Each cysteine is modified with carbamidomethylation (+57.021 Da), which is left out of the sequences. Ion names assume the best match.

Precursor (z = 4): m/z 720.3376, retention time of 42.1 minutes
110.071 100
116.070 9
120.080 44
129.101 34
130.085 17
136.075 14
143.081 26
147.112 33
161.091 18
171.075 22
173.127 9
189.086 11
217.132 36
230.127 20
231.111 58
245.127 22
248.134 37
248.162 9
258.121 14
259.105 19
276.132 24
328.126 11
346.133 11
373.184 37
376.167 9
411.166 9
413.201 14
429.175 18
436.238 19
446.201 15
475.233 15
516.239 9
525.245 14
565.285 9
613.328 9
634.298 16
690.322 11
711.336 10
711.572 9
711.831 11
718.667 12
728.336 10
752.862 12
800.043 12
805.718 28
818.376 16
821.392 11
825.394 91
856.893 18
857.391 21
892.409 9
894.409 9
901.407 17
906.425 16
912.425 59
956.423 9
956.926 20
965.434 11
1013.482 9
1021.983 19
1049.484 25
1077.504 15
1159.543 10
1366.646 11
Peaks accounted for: 147.11 [y1], 248.16 [y2], 436.24 [y4], 565.29 [y5], 728.34 [y6], 825.39 [y7], 413.20 [y7^2], 912.43 [y8], 1049.48 [y9], 525.25 [y9^2], 752.86 [y13^2], 821.39 [y14^2], 901.41 [y15^2], 965.43 [y16^2], 1021.98 [y17^2], 1159.54 [y19^2], 805.72 [y20^3], 276.13 [b2], 129.10 [y1-H2O], 130.09 [y1-NH3], 116.07 [y2-NH3^2], 894.41 [y8-H2O], 516.24 [y9-H2O^2], 892.41 [y15-H2O^2], 956.42 [y16-H2O^2], 956.93 [y16-NH3^2], 1077.50 [y18-NH3^2], 1366.65 [y23-H2O^2], 258.12 [b2-H2O], 259.11 [b2-NH3], 346.13 [b3-NH3], 446.20 [b4-H2O], 690.32 [b6-H2O], 818.38 [b7-H2O], 856.89 [b14-H2O^2], 857.39 [b14-NH3^2], 906.43 [b15-H2O^2], 248.13 [a2], 161.09 [internal ST-CO], 171.08 [internal ST-H2O], 189.09 [internal ST], 217.13 [internal PF-CO], 245.13 [internal PF], 373.18 [internal PFQ], 110.07 [immonium H], 120.08 [immonium F], 136.08 [immonium Y]
Best match: QFSTPFQLQCHLENVHSPYESTTK, firm, 99%
Theoretical neutral mass: 2877.3392 Da
Matched intensity: 80%
Bonds covered: 16 of 23
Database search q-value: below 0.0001
Protein's organism: Homo sapiens

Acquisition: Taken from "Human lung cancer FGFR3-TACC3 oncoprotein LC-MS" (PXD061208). The specimen is from Homo sapiens. RIPA lysis, anti-FLAG M2 bead immunoprecipitation, FASP trypsin digestion; nanoLC (C18, 60 min gradient) on Orbitrap Exploris 480 with FAIMS (-40/-60 V), DDA HCD, label-free. Sample details: strain: A549; material: cell lysate immunoprecipitate; extract: anti-FLAG immunoprecipitation. Protease: trypsin. The mass spectrometer used was Orbitrap Exploris 480, with HCD as the fragmentation method.